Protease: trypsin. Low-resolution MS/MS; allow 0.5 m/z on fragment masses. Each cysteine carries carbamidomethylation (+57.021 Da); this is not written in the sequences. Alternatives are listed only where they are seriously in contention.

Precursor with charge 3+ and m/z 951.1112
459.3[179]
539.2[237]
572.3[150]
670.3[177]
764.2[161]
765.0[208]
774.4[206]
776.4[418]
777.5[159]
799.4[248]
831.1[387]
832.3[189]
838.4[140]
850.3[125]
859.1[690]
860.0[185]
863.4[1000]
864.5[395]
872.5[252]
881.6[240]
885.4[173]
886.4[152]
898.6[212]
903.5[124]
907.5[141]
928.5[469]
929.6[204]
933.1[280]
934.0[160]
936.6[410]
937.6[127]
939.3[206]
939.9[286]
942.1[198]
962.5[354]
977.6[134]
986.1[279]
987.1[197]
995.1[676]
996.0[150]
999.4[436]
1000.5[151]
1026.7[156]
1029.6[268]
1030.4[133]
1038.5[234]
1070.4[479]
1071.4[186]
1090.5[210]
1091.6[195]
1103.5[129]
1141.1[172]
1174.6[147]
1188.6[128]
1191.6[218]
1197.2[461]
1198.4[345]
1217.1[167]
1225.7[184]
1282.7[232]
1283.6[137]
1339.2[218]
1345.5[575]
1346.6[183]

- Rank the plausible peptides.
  {"ITNDAREDEMEENLTQVSGM[Oxidation]LGNLR": "secure"}

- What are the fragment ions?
  459.3: y4 | 572.3: y5 | 776.4: y7 | 863.4: y8 | 962.5: y9 | 1090.5: y10 | 1191.6: y11 | 1026.7: y18^2 | 831.1: b14^2 | 881.6: b15^2 | 995.1: b17^2 | 1038.5: b18^2 | 1197.2: b21^2 | 1225.7: b22^2 | 1282.7: b23^2 | 1339.2: b24^2 | 1174.6: y11-17 | 872.5: b15-18^2 | 936.6: b16-18^2 | 986.1: b17-18^2 | 1029.6: b18-18^2 | 774.4: b13^2 or y14^2 | 777.5: y7 M+1 | 864.5: y8 M+1

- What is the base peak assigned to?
  m/z 863.4 is identified as y8, representing the last 8 residues (SGMLGNLR), charge 1+.

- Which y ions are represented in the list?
  y4, y5, y7, y8, y9, y10, y11 and y18.

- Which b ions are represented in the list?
  b14, b15, b17, b18, b21, b22, b23 and b24.